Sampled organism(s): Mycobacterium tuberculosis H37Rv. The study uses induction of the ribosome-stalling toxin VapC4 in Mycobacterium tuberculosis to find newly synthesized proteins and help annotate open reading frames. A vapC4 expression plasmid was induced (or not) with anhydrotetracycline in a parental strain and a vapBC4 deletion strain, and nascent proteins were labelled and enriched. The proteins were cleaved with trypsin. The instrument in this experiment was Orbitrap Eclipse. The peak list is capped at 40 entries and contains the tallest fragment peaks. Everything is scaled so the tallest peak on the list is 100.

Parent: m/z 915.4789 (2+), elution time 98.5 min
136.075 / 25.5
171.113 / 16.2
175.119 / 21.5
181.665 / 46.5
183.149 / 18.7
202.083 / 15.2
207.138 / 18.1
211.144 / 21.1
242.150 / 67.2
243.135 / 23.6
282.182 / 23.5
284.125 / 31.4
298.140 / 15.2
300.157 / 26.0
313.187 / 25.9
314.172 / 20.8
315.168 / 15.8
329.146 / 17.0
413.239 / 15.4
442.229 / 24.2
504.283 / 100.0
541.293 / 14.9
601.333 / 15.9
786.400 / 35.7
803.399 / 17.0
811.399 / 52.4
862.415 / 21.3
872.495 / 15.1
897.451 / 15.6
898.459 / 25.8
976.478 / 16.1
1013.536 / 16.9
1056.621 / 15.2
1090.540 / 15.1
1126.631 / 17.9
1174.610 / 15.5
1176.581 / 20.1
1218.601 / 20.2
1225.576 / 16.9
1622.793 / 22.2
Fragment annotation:
| m/z | ion |
|---|---|
| 862.415 | y8 |
| 1176.581 | y11 |
| 242.150 | b2 |
| 313.187 | b3 |
| 442.229 | b4 |
| 541.293 | b5 |
| 786.400 | y15-17^2+ |
| 300.157 | internal AEV |
| 315.168 | internal LSN |
| 329.146 | internal QAE |
| 413.239 | internal AEVL |
Match: IQAEVLSNLKTELEGDA
How sure: good
Calculated monoisotopic mass: 1828.9418 Da; Explained intensity: 29%; Bonds covered: 6 of 16; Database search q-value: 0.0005; Protein: Conserved protein (Rv3718c, I6XI16); Taxon: Mycobacterium tuberculosis; Precursor neutral mass: 1828.943 Da; Residues whose order the peaks leave open: I1-Q2, S7-L9, K10-A17